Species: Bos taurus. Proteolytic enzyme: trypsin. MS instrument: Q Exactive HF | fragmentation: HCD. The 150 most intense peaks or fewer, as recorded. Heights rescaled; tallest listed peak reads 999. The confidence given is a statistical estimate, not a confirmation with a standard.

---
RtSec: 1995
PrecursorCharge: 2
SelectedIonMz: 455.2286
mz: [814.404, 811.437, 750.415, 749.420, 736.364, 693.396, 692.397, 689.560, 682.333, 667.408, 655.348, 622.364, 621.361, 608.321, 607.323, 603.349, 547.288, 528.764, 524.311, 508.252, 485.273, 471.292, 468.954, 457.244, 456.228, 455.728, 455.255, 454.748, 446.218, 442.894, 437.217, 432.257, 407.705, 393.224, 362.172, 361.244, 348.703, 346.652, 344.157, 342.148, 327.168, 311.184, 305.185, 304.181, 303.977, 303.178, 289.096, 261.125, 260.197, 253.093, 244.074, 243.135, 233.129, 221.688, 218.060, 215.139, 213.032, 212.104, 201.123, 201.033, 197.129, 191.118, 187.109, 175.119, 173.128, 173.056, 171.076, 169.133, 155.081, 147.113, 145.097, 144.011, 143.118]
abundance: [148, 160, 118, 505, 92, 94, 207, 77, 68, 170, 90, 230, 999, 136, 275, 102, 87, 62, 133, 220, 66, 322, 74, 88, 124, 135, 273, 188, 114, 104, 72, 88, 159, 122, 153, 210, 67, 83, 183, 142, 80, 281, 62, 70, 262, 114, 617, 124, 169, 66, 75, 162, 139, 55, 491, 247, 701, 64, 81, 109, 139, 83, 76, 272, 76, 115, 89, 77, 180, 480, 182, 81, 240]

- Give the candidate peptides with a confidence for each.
  C[Carbamidomethyl]GAPYTLK (99%)

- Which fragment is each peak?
  m/z 147.113: y1+
m/z 260.197: y2+
m/z 361.244: y3+
m/z 524.311: y4+
m/z 621.361: y5+
m/z 311.184: y5++
m/z 692.397: y6+
m/z 749.420: y7+
m/z 218.060: b2+
m/z 289.096: b3+
m/z 603.349: y5-H2O+
m/z 362.172: int(PYT)
m/z 622.364: y5+ isotope
m/z 693.396: y6+ isotope
Looks chimeric with: GDEVDFAR (2+, m/z 454.71): b2+ 173.056, y1+ 175.119, y3+ 393.224, y4+ 508.252, y5+ 607.323, y6+ 736.364